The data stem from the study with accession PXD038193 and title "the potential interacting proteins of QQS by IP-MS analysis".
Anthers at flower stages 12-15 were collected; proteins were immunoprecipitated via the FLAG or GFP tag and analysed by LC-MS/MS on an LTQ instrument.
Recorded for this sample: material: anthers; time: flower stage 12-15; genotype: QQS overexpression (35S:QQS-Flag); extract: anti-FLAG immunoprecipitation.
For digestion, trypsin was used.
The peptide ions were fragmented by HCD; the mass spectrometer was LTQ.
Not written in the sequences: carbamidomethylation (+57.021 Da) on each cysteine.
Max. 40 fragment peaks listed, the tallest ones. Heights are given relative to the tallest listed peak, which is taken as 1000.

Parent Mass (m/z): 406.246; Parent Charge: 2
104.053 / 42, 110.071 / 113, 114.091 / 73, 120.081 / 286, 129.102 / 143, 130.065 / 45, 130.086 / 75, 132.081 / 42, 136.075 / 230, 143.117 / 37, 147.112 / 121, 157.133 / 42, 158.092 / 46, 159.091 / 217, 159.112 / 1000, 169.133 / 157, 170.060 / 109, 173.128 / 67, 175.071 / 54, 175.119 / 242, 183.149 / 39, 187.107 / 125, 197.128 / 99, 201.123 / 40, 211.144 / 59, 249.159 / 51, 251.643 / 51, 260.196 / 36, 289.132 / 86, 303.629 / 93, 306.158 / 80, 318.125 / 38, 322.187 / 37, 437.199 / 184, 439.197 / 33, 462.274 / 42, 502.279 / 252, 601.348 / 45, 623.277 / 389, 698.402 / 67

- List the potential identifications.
  IPVPVMR - 0.98

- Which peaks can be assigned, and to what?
  175.119 [y1+], 306.158 [y2+], 502.279 [y4+], 251.643 [y4++], 601.348 [y5+], 698.402 [y6+], 211.144 [b2+], 158.092 [y1-NH3+], 289.132 [y2-NH3+], 183.149 [a2+], 104.053 [imm. M]

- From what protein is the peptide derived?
  Pre-mRNA splicing factor SR-like 1 (SRL1, Q8RWB1), residues 158 to 164; number of other genes with the same peptide: 3.

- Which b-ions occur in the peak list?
  b2.

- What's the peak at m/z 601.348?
  m/z 601.348 = y5+; the last 5 residues (VPVMR), charge 1+.